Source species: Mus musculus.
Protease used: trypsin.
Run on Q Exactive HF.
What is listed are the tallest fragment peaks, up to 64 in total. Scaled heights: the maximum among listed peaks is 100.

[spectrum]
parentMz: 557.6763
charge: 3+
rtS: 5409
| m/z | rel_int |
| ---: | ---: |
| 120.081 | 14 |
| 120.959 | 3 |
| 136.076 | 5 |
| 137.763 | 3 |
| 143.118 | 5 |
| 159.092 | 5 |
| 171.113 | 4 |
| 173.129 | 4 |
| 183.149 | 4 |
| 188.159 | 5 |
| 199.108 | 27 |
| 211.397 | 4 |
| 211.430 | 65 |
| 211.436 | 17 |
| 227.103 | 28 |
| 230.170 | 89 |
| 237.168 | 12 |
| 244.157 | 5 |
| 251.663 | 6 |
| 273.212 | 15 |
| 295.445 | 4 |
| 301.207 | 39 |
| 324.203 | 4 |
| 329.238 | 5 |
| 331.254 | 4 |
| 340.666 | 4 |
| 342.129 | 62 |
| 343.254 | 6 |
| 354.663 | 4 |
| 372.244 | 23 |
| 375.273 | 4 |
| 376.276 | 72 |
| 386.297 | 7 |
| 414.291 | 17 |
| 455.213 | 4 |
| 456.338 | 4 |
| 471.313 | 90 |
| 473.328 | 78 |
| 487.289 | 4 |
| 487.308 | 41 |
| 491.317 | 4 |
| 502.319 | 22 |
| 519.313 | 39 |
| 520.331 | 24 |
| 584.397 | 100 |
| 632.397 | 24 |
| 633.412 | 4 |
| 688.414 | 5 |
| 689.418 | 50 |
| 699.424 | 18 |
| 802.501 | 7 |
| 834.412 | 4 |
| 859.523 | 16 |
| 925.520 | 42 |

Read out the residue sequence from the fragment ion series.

Precursor m/z 557.6763, charge 3+, neutral mass 1670.007 Da.

y series from the C-terminal end, starting value H2O + H+ (19.018):
y1 376.276: +357.258 = K(+229.16)
y2 473.328: +97.052 = P
y4 699.424: +226.096 = a gap consistent with E + P
Subtracting the last y ion from MH+: 971.59 = residues not identified by this step

With a proton (1.007) as the starting point, the b ladder from the N-terminus reads:
b1 301.207: +300.200 = A with the terminal +229.16
b2 372.244: +71.037 = A
b3 519.313: +147.069 = F
b4 632.397: +113.084 = L/I
b5 689.418: +57.021 = G
b6 802.501: +113.083 = L/I
b7 859.523: +57.022 = G

The complement of y 699.424 lies 113.07 from b 859.523: L/I

What the steps support is [TMT6plex]-AAFLGLGL[226.096]PK[TMT6plex]; they leave the rest open. Mass does not tell L from I, so L stands for either.

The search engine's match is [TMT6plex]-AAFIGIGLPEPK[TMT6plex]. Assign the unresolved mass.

226.096 Da is PE, whose residues add up to 226.095.
Whole peptide: calculated 1670.017 Da, measured 1670.007.

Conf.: high, 90%
Fragment assignments:
- 230.170: whole tag
- 473.328: y2
- 376.276: y1
- 689.418: b5
- 301.207: b1
- 519.313: b3
- 632.397: b4
- 372.244: b2
- 699.424: y4
- 859.523: b7
- 273.212: a1
- 120.081: immonium F
- 237.168: y2++
- 802.501: b6
- 491.317: a3